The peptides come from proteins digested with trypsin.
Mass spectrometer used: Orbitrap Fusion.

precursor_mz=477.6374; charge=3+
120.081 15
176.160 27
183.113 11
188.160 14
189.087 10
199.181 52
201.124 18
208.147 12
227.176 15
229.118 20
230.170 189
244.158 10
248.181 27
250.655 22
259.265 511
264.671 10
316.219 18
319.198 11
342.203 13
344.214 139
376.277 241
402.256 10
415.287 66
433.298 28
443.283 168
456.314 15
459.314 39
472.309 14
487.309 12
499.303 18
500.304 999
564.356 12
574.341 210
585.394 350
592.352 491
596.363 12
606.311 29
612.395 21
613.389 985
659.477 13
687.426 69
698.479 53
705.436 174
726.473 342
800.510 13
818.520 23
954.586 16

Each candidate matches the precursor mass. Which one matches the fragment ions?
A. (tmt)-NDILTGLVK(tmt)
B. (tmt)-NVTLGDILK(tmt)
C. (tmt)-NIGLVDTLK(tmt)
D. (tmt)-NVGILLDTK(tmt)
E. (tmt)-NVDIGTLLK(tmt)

D = (tmt)-NVGILLDTK(tmt). Matched ions (b and y): 2 for A, 3 for B, 4 for C, 10 for D and 3 for E.

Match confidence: 99%
Fragment assignments:
199.181,int. IL-CO
201.124,int. LD-CO
227.176,int. IL
229.118,int. LD
230.170,cleaved tag
316.219,a1
342.203,int. LLD
344.214,b1
376.277,y1
415.287,a2
443.283,b2
459.314,y2-H2O
472.309,a3
500.304,b3
574.341,y3-H2O
585.394,a4
592.352,y3
596.363,b4-NH3
613.389,b4
687.426,y4-H2O
698.479,a5
705.436,y4
726.473,b5
800.510,y5-H2O
818.520,y5
954.586,b7